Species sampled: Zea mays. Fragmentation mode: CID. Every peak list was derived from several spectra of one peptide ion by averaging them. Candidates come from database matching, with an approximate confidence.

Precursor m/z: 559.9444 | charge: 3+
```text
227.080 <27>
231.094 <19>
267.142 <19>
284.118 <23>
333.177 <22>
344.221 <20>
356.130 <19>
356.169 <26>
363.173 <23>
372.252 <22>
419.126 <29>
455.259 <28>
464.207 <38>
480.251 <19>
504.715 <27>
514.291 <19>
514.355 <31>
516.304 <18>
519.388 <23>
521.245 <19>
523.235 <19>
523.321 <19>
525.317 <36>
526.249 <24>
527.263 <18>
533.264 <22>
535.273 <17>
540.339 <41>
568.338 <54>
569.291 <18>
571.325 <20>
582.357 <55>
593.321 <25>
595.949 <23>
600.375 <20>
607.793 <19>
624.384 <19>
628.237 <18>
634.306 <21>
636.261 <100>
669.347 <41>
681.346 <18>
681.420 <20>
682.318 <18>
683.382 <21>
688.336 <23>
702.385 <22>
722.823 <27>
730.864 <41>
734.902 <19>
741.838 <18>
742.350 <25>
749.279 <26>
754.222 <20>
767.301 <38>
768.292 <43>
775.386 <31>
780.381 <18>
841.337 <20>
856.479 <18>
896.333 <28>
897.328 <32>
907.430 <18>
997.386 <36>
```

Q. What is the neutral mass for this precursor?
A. Computed: 1676.811 Da. Method: (m/z − 1.00728) × 3.

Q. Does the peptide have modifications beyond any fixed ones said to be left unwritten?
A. Yes, the following: deamidation on N13.

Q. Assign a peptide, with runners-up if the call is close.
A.
  VLNQLLTEMDGMN(deam)AK | 0.99

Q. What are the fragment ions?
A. 333.18 y3, 464.21 y4, 521.25 y5, 636.26 y6, 767.30 y7, 896.33 y8, 997.39 y9, 455.26 b4, 568.34 b5, 681.42 b6, 749.28 y7-H2O, 540.34 a5, 897.33 y8 M+1

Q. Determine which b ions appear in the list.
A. b4, b5 and b6.

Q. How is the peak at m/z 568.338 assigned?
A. That peak, m/z 568.338, is b5: the first 5 residues (VLNQL), charge 1+.